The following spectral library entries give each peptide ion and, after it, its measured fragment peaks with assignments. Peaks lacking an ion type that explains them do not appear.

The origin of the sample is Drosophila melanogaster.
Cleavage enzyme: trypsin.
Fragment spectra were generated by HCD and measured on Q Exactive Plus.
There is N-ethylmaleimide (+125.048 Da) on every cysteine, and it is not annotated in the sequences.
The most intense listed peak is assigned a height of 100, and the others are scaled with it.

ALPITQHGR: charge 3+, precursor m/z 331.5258
70.066, 100 <immonium P>
74.061, 19 <immonium T>
84.045, 12 <immonium Q-NH3>
86.097, 96 <immonium L/I>
101.072, 8 <immonium Q>
110.072, 8 <immonium H>
157.134, 81 <a2>
175.119, 10 <y1>
183.149, 61 <LP-CO internal>
185.104, 5 <y3^2+>
185.129, 22 <b2>
197.129, 3 <IT-H2O internal>
211.144, 16 <LP internal>
214.130, 3 <y2-H2O>
215.140, 3 <IT internal>
232.140, 8 <y2>
270.152, 53 <y7^3+>
299.657, 19 <y5^2+>
312.193, 3 <PIT internal>
356.198, 13 <y6^2+>
369.200, 8 <y3>
395.719, 6 <y7-H2O^2+>
404.725, 43 <y7^2+>
497.259, 8 <y4>
598.306, 47 <y5>
711.389, 11 <y6>
Reliability: 0.99

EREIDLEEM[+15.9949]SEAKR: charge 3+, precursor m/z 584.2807
175.119, 62 <y1>
200.140, 10 <AK internal>
286.661, 20 <y5-H2O^2+>
303.215, 15 <y2>
322.156, 12 <b5^2+>
369.183, 19 <y6^2+>
374.251, 26 <y3>
424.699, 21 <y7-H2O^2+>
433.706, 39 <y7^2+>
503.294, 22 <y4>
507.743, 14 <b8^2+>
562.949, 100 <parent-CH4SO^3+>
578.279, 59 <parent-H2O^3+>
590.327, 70 <y5>
643.305, 99 <b5>
673.362, 20 <y6-CH4SO>
737.362, 15 <y6>
756.388, 45 <b6>
802.407, 20 <y7-CH4SO>
866.402, 24 <y7>
867.416, 15 <b7-H2O>
885.431, 60 <b7>
1014.471, 33 <b8>
Reliability: 0.99

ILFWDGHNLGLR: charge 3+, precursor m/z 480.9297
110.072, 19 <immonium H>
120.081, 82 <immonium F>
159.092, 26 <immonium W>
175.119, 30 <y1>
199.181, 100 <a2>
227.176, 44 <b2>
233.165, 26 <LF-CO internal>
261.160, 84 <LF internal>
302.113, 6 <WD internal>
306.160, 31 <FW-CO internal>
334.155, 15 <FW internal>
345.223, 12 <y3>
355.209, 10 <y6^2+>
383.719, 17 <y7^2+>
432.228, 6 <y8-H2O^2+>
441.233, 43 <y8^2+>
458.309, 14 <y4>
525.267, 7 <y9-H2O^2+>
525.760, 37 <y9-NH3^2+>
534.273, 61 <y9^2+>
572.352, 29 <y5>
599.297, 13 <y10-NH3^2+>
607.807, 93 <y10^2+>
664.349, 24 <y11^2+>
709.411, 14 <y6>
766.430, 36 <y7>
881.459, 72 <y8>
1067.535, 15 <y9>
Reliability: 0.99

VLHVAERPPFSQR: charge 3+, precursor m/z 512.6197
110.072, 31 <immonium H>
112.087, 3 <immonium R-NH3>
120.081, 10 <immonium F>
175.119, 12 <y1>
185.165, 14 <a2>
209.140, 9 <HV-CO internal>
213.160, 4 <b2>
237.135, 8 <HV internal>
251.150, 7 <LH internal>
332.208, 3 <b3-H2O>
350.219, 20 <b3>
366.195, 3 <y6^2+>
403.238, 2 <b7^2+>
421.257, 2 <LHVA internal>
441.902, 100 <y11^3+>
444.246, 4 <y7^2+>
449.287, 2 <b4>
456.257, 2 <VAER internal>
479.597, 15 <y12^3+>
508.769, 5 <y8^2+>
544.286, 56 <y9^2+>
593.820, 80 <y10^2+>
653.836, 2 <y11-NH3^2+>
662.350, 56 <y11^2+>
681.368, 3 <b12^2+>
718.893, 6 <y12^2+>
731.383, 8 <y6>
Reliability: 0.99

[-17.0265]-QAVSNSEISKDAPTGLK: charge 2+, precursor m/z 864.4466
129.102, 69 <y1-H2O>
130.087, 27 <y1-NH3>
147.113, 58 <y1>
184.072, 11 <SN-H2O internal>
202.083, 21 <SN internal>
254.151, 16 <a3>
260.198, 13 <y2>
282.145, 44 <b3>
317.219, 28 <y3>
351.167, 11 <b4-H2O>
369.178, 21 <b4>
418.158, 9 <SNSE internal>
465.211, 31 <b5-H2O>
483.220, 33 <b5>
515.319, 84 <y5>
552.243, 16 <b6-H2O>
570.250, 40 <b6>
586.356, 70 <y6>
623.341, 27 <y12^2+>
680.365, 27 <y13^2+>
681.284, 33 <b7-H2O>
699.299, 14 <b7>
701.384, 39 <y7>
723.877, 70 <y14^2+>
773.413, 20 <y15^2+>
812.380, 14 <b8>
829.476, 37 <y8>
855.435, 52 <parent-H2O^2+>
855.932, 69 <parent-NH3^2+>
916.511, 100 <y9>
1029.594, 55 <y10>
1142.531, 42 <b11>
1158.631, 34 <y11>
1213.570, 33 <b12>
1245.672, 47 <y12>
1359.717, 15 <y13>
1446.750, 9 <y14>
1581.777, 11 <b16>
Reliability: 0.99